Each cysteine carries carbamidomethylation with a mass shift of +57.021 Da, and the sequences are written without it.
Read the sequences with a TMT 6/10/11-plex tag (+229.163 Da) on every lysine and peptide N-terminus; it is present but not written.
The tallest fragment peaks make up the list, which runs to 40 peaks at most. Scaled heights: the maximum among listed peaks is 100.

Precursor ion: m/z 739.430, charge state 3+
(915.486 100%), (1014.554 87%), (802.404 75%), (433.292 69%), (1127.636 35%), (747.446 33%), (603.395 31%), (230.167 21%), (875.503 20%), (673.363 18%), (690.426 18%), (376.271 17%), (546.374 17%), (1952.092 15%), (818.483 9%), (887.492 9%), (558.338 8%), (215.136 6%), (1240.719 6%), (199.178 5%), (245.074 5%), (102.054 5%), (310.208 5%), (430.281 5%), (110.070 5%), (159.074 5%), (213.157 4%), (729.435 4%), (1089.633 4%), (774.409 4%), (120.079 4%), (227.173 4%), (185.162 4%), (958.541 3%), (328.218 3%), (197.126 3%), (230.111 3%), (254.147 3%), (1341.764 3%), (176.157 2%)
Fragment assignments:
376.27	y1 +K
433.29	y2 +G
546.37	y3 +I
603.40	y4 +G
690.43	y5 +S
747.45	y6 +G
818.48	y7 +A
875.50	y8 +G
1089.63	y10 +IT
430.28	b2 +SI
558.34	b3 +Q
673.36	b4 +D
802.40	b5 +E
915.49	b6 +I
1014.55	b7 +V
1127.64	b8 +L
1240.72	b9 +I
1341.76	b10 +T
729.44	y6-H2O
958.54	y9-H2O
774.41	a5
887.49	a6
159.07	TG internal
185.16	IV-CO internal
197.13	IT-H2O internal
199.18	LI-CO internal
213.16	IV internal
215.14	IT internal
227.17	LI internal
230.11	TGA internal
245.07	DE internal
310.21	LIT-H2O internal
328.22	LIT internal
102.05	immonium E
230.17	whole tag
Rank 1: SIQDEIVLITGAGSGIGK
Assignment confidence: 0.99
Molecular formula: C92[13C]8H172N22[15N]2O31; Calculated monoisotopic mass: 2215.2829 Da; Bonds covered: 16 of 17; Taxon: Nematostella vectensis; Observed mass: 2215.268 Da

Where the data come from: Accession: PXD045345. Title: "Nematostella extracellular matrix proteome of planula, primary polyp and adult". Taxonomy: Nematostella vectensis. Recorded for this sample: material: decellularized mesoglea (extracellular matrix). Proteins were proteolysed with trypsin. Measurements were performed with Q Exactive as the instrument.